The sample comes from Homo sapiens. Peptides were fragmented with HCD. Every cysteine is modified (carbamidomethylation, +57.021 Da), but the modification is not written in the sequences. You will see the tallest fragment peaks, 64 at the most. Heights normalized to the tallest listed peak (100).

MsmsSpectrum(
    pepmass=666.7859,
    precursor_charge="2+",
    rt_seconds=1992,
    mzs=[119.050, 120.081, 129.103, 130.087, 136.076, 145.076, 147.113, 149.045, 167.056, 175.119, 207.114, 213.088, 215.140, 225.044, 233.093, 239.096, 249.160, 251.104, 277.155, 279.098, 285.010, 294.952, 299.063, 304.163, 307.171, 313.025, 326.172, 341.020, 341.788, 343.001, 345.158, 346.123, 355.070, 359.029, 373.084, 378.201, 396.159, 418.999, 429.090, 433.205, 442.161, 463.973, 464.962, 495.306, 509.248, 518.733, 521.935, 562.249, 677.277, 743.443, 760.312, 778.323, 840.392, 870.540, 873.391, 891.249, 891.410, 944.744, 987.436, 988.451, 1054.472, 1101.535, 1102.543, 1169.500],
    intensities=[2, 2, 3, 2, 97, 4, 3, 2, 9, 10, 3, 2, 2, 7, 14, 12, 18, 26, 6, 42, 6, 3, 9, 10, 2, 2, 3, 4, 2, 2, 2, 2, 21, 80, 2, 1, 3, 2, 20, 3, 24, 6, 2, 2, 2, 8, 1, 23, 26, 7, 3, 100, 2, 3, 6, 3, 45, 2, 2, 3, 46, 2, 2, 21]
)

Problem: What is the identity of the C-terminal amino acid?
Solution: R (arginine).

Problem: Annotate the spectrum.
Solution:
y1 +R 175.119
y2 +E 304.163
y3 +E 433.205
y4 +E 562.249
y5 +D 677.277
y6 +T 778.323
y7 +L 891.410
y8 +Y 1054.472
y9 +D 1169.500
b2 +YD 279.098
b3 +Y 442.161
y6-H2O 760.312
y7-H2O 873.391
y8-H2O^2 518.733
a2 251.104
int. LT 215.140
int. YL-CO 249.160
int. YL 277.155
int. TDE 346.123
int. YLT 378.201
immonium Y 136.076

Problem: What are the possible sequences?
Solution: YDYLTDEEER (almost certain, 99%)

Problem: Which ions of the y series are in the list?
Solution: y1, y2, y3, y4, y5, y6, y7, y8 and y9.

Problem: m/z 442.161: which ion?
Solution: The peak at m/z 442.161 belongs to b3, i.e. the first 3 residues (YDY), charge 1+.